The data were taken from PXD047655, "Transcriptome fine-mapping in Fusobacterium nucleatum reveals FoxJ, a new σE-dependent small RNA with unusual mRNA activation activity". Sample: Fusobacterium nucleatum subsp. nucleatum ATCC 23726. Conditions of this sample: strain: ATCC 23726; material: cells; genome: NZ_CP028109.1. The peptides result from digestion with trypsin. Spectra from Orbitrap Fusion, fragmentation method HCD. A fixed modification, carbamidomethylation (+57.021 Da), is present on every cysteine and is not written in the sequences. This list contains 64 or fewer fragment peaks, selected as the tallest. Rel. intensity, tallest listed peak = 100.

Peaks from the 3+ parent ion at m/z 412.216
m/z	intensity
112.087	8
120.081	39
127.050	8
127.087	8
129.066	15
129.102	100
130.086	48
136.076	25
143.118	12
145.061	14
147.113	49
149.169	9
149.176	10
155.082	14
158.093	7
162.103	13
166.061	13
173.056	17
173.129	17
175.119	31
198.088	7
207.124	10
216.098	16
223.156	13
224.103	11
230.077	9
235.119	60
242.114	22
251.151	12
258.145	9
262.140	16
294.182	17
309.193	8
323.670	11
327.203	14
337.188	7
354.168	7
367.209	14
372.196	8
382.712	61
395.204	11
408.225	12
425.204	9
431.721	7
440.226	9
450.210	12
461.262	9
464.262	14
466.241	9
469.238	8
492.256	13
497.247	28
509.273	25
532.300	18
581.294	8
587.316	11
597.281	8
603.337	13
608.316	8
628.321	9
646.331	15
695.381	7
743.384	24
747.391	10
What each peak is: y1 (147.113); y2 (294.182); y3 (408.225); y4 (509.273); y5 (646.331); y5++ (323.670); y6 (743.384); y6++ (372.196); b2 (155.082); b3 (242.114); b5 (492.256); y1-H2O (129.102); y1-NH3 (130.086); y5-H2O (628.321); y7-H2O++ (431.721); b3-H2O (224.103); b4-H2O (337.188); a2 (127.087); a5 (464.262); int. GSI (258.145); int. GSIH (395.204); int. PHTN (450.210); int. PHTNF (597.281); immonium F (120.081)
Assignment: PGSIHPHTNFK (high, 99%)
PTMs: none; Molecular formula: C56H83N17O15; Theoretical neutral mass: 1233.6255 Da; Explained intensity: 45%; Protein match: Elongation factor Tu (tuf, Q8R603); Residues: 296-306; Order not shown by the fragments: P1-G2, I4-H5